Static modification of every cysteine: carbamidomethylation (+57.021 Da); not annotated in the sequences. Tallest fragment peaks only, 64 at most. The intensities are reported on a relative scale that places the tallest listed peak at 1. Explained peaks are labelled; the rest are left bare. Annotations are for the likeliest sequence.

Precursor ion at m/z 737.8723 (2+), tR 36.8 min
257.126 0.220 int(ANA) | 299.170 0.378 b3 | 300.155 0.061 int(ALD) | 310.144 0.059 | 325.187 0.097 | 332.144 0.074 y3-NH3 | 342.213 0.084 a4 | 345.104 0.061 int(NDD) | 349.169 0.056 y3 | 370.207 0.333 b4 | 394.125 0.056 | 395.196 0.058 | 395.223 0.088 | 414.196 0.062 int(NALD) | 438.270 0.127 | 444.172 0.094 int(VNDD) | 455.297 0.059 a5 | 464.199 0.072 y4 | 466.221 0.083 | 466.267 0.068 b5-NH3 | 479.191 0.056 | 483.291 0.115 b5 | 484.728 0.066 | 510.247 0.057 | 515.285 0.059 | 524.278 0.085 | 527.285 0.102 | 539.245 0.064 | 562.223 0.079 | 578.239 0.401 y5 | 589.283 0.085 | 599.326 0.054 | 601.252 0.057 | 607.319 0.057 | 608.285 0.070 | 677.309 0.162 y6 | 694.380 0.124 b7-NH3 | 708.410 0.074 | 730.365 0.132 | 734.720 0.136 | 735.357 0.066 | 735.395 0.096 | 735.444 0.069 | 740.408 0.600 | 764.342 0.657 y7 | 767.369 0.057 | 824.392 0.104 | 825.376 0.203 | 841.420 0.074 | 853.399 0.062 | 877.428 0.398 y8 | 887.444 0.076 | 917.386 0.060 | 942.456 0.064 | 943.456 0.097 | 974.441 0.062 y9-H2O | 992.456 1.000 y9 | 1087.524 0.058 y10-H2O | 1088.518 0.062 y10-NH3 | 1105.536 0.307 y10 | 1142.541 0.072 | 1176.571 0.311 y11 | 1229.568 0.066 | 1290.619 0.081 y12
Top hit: IANALDLSVNDDSK
Confidence in the match: 99%
PTMs: none
Molecular formula: C61H103N17O25
Monoisotopic mass: 1473.7311 Da
Matched intensity: 60%
Precursor neutral mass: 1473.730 Da
Stretches of unproven order: I1-A2, D12-K14

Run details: The sample under study is from Arabidopsis thaliana. Digested with trypsin. Instrument used: maXis.